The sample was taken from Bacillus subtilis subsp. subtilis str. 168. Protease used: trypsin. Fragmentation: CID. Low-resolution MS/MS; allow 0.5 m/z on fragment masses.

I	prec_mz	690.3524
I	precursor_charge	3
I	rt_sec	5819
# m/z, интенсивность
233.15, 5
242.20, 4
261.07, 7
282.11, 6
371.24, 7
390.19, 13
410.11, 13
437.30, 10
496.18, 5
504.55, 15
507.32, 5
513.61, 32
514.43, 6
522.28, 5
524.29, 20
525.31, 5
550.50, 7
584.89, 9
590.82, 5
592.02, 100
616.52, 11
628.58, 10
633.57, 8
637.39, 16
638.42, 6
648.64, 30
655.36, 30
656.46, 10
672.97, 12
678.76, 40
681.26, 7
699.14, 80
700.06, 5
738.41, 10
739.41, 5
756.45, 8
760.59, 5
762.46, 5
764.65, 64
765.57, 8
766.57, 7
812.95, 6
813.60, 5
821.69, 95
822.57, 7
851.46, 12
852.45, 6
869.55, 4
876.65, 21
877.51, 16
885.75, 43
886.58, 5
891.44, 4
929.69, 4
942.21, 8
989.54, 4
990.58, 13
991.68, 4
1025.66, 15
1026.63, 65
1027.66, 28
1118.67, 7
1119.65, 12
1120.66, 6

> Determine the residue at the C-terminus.
Arginine (R)

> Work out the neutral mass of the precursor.
In daltons, 2068.035, from (m/z − 1.00728) × 3.

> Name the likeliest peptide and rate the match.
EGLQNMTLRPYESIVYR
Confidence in the match: confident, 99%

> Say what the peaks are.
282.11 (b3-H2O), 410.11 (b4-H2O), 437.30 (y3), 513.61 (y8^2+ or b9-H2O^2+), 522.28 (b9^2+), 524.29 (b5-H2O), 550.50 (y4), 592.02 (y9^2+), 628.58 (y15^3+), 637.39 (y5), 638.42 (y5 isotope), 648.64 (y10^2+), 655.36 (b6-H2O), 656.46 (b6-H2O isotope), 699.14 (y11^2+), 756.45 (b7-H2O), 760.59 (b13^2+), 764.65 (y12^2+), 821.69 (y13^2+), 876.65 (y14-H2O^2+), 885.75 (y14^2+), 942.21 (y15^2+), 1026.63 (y8), 1027.66 (y8 isotope)

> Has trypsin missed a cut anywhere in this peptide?
No missed cleavages.